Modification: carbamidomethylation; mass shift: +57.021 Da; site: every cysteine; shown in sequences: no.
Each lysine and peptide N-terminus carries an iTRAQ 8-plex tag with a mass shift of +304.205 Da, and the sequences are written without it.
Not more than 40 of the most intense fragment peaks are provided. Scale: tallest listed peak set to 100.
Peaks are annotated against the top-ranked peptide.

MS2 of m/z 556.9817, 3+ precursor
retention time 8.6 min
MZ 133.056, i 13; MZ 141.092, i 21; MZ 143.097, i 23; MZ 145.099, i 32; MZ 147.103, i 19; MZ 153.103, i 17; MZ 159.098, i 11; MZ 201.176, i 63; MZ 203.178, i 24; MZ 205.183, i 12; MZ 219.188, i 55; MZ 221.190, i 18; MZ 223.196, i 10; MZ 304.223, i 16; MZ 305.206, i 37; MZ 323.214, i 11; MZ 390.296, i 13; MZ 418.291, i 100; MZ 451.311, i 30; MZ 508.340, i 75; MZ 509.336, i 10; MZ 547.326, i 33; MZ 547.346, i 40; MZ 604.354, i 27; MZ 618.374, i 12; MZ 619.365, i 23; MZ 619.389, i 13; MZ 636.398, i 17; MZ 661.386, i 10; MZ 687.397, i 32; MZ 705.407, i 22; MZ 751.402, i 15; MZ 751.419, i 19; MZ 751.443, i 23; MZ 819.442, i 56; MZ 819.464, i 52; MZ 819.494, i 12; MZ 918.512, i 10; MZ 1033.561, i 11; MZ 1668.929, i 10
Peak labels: [(390.296, "a1"), (418.291, "b1"), (451.311, "y1"), (508.340, "y2"), (547.346, "b2"), (604.354, "b3"), (619.365, "y3-NH3"), (636.398, "y3"), (687.397, "b4-H2O"), (705.407, "b4"), (751.419, "y4"), (819.442, "b5"), (918.512, "b6"), (1033.561, "b7"), (1668.929, "prec")]
Shortlist: {"LEGTNVDQGK": "99%"}
Mods: only the fixed ones
Chemical formula: C57[13C]14H121N19[15N]2O24
Share of listed intensity explained: 47%
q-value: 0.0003
Order not shown by the fragments: none

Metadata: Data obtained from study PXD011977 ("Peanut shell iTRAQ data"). Derived from Arachis hypogaea. Conditions of this sample: run type: fraction series; material: shell; extract: high-pH reversed-phase peptide fraction; itraq channels: mixed treatment conditions. Digestion: trypsin. Instrument | TripleTOF 5600.